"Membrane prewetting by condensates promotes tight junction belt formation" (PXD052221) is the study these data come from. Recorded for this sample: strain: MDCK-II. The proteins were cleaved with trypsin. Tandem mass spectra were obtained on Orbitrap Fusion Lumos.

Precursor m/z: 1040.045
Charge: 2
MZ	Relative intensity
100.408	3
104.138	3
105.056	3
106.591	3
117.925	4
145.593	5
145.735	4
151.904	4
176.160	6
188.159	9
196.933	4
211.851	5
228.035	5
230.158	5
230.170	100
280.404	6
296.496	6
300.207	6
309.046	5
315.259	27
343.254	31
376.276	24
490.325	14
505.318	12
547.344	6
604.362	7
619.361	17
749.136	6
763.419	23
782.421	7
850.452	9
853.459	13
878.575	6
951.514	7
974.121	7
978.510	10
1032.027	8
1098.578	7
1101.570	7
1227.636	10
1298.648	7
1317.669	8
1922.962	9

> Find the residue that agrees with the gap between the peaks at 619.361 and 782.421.
The observed gap, 163.060, agrees with the residue mass of tyrosine (Y), 163.063.

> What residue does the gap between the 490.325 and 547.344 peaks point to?
Peak-to-peak difference 57.019; matches glycine (G), residue mass 57.021.

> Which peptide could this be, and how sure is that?
[TMT6plex]-IFGTDSQFTAYNEK[TMT6plex], probability 99%

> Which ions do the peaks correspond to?
230.17 whole tag | 315.26 a1 | 343.25 b1 | 376.28 y1 | 490.33 b2 | 505.32 y2 | 547.34 b3 | 619.36 y3 | 763.42 b5 | 782.42 y4 | 850.45 b6 | 853.46 y5 | 978.51 b7 | 1101.57 y7 | 1298.65 y9-H2O

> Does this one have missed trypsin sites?
None.

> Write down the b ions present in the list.
b1, b2, b3, b5, b6 and b7.

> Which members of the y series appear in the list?
y1, y2, y3, y4, y5 and y7.